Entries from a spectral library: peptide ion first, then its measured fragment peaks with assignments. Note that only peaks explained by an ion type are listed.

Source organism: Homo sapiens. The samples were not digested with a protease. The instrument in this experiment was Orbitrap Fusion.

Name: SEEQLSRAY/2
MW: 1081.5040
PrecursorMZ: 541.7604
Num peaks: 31
101.070 3 Q immonium
102.055 7 E immonium
136.076 8 Y immonium
182.081 10 y1
189.087 54 a2
199.072 4 b2-H2O
217.082 43 b2
240.098 15 int. EQ-H2O
241.082 7 int. EE-H2O
253.119 4 y2
258.109 8 int. EQ
259.093 4 int. EE
328.115 5 b3-H2O
346.124 6 b3
357.223 2 int. LSR
360.196 6 y6-H2O^2+
392.194 4 y3-NH3
409.220 14 y3
474.185 3 b4
485.285 4 int. QLSR
496.252 85 y4
609.336 84 y5
719.383 7 y6-H2O
720.370 25 y6-NH3
737.395 66 y6
830.396 14 b7
848.427 21 y7-H2O
849.413 4 y7-NH3
866.438 100 y7
977.472 3 y8-H2O
995.482 4 y8
Probability correct: 0.99

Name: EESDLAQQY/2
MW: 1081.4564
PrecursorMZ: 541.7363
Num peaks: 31
102.055 11 a1
136.076 76 Y immonium
182.082 93 y1
185.129 10 int. LA
189.087 14 int. ES-CO
200.103 21 int. AQ
203.067 15 int. SD
217.082 14 int. ES
231.098 22 a2
241.082 50 b2-H2O
257.125 14 int. QQ
259.092 20 b2
292.129 92 y2-H2O
293.114 99 y2-NH3
310.140 21 y2
314.099 10 int. ESD-H2O
316.150 33 int. SDL
328.114 20 b3-H2O
332.110 11 int. ESD
387.189 14 int. SDLA
420.188 18 y3-H2O
421.172 20 y3-NH3
443.141 100 b4-H2O
445.192 9 int. ESDL
461.153 24 b4
546.241 27 a5
556.227 36 b5-H2O
574.237 41 b5
617.279 8 a6
627.264 20 b6-H2O
645.273 25 b6
Probability correct: 0.99

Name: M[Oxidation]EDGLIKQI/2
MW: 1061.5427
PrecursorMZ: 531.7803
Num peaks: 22
101.070 36 Q immonium
102.055 23 E immonium
132.102 16 y1
242.150 100 y2-H2O
243.134 65 y2-NH3
249.091 69 a2
259.075 33 b2-H2O
260.161 36 y2
277.085 47 b2
286.140 64 int. DGL
328.115 25 b3-CH4SO
370.244 13 y3-H2O
388.256 78 y3
392.113 27 b3
399.224 22 int. DGLI
449.134 45 b4
498.219 51 b5-CH4SO
534.224 66 a5
562.219 45 b5
611.303 48 b6-CH4SO
671.446 13 y6
786.471 13 y7
Probability correct: 0.99

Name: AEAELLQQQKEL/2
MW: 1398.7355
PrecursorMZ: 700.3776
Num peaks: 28
102.055 14 E immonium
173.092 47 a2
201.087 100 b2
242.150 9 int. LQ
243.135 26 y2-H2O
257.125 10 int. QQ
257.162 5 int. QK
272.124 32 b3
314.172 31 int. AEL
330.130 9 int. EAE
370.209 5 int. LQQ
385.184 5 int. QQQ
389.240 22 y3
401.168 35 b4
486.258 5 a5
499.290 7 y4-H2O
500.275 6 y4-NH3
514.253 18 b5
627.342 23 b6
628.336 15 y5-NH3
645.359 8 y5
755.395 40 b7
773.412 15 y6
868.493 10 y7-H2O
886.500 25 y7
999.591 15 y8
1128.628 6 y9
1199.677 5 y10
Probability correct: 0.99

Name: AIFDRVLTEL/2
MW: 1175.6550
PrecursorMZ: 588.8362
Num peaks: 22
102.055 5 E immonium
120.081 10 F immonium
132.102 7 y1
157.134 34 a2
185.129 7 b2
203.103 7 int. TE-CO
231.098 8 int. TE
243.134 15 y2-H2O
603.323 11 b5
674.398 5 a6
702.394 11 b6
730.449 7 y6
787.485 18 a7
815.481 17 b7
845.475 12 y7
888.537 12 a8
898.516 20 b8-H2O
916.529 11 b8
974.526 6 y8-H2O
992.545 100 y8
1017.573 18 a9
1045.571 19 b9
Probability correct: 0.99

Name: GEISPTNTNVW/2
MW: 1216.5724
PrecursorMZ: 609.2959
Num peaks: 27
159.077 31 a2
159.092 37 W immonium
187.072 63 b2
205.098 100 y1
272.161 9 a3
295.141 16 int. PTN-H2O
300.156 29 b3
304.166 20 y2
313.152 31 int. PTN
315.167 10 int. TNV
330.143 9 int. NTN
369.178 14 b4-H2O
387.188 25 b4
400.184 13 int. SPTN
414.199 31 int. PTNT
429.210 15 int. NTNV
528.242 59 int. PTNTN
627.311 64 int. PTNTNV
782.366 10 b8-H2O
800.381 7 b8
813.388 8 y7-H2O
814.375 15 y7-NH3
831.402 14 y7
896.413 9 b9-H2O
897.395 11 b9-NH3
996.467 7 b10-NH3
1013.490 7 b10
Probability correct: 0.99